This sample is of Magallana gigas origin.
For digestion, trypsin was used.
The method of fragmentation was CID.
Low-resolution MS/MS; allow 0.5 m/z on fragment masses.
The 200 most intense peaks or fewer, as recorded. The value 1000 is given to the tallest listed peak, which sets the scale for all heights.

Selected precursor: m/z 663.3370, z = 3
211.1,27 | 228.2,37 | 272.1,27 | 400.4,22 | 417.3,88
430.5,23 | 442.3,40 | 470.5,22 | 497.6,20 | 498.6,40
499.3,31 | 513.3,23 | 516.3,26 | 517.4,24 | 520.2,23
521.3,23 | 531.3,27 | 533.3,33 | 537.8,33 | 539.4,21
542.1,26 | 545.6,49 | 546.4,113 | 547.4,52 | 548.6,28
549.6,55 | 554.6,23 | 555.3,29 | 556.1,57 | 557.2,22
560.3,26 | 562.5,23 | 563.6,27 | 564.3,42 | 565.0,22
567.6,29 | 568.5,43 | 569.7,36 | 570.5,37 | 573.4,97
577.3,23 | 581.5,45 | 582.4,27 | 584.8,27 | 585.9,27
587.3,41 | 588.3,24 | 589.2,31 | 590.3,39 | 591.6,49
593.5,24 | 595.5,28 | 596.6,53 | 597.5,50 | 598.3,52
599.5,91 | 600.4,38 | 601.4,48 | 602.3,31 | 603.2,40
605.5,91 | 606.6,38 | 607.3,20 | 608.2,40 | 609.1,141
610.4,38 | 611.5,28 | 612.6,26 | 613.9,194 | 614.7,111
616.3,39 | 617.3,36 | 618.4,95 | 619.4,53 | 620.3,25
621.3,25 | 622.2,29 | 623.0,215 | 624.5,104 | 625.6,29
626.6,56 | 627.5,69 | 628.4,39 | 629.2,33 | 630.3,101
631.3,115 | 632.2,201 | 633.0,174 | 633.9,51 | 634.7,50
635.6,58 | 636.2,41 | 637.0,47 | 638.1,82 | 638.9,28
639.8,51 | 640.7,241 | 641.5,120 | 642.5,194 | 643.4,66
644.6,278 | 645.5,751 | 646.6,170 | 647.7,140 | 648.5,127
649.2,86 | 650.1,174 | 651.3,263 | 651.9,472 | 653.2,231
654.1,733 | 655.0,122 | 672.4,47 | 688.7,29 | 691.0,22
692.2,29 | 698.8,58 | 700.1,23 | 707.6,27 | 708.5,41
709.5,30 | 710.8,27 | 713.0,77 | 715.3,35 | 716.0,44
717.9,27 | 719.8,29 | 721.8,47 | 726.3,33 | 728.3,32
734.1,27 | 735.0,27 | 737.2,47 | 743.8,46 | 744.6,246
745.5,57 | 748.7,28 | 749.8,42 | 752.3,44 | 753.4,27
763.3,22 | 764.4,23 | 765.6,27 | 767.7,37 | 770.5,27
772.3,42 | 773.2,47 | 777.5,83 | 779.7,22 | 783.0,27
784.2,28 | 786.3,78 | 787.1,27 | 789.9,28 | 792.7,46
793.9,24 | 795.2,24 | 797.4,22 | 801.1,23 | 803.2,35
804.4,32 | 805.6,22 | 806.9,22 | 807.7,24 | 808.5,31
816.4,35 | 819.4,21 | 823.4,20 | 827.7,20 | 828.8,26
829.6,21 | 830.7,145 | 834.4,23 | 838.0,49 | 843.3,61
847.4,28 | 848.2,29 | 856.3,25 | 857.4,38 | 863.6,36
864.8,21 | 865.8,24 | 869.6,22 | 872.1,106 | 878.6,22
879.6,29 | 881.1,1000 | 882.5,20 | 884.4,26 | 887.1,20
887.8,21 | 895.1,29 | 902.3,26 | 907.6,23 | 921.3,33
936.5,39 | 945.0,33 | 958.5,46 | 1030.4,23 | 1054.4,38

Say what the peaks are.
417.3 = y3, 546.4 = y4, 645.5 = y5, 744.6 = y6, 651.3 = y11(2+), 830.7 = y14(2+), 881.1 = y15(2+), 228.2 = b2, 623.0 = b11(2+), 642.5 = y11-H2O(2+), 872.1 = y15-H2O(2+), 613.9 = b11-H2O(2+), 777.5 = b14-H2O(2+), 573.4 = b5 or b10(2+), 547.4 = y4 isotope, 646.6 = y5 isotope, 745.5 = y6 isotope

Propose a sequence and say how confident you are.
VQTDENQSKDVVVEIER (prob. 99%)

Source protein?
Ubiquitin-like domain-containing protein (A0A8W8LWA3), residues 372 to 388 (other genes whose proteins hold it: 5).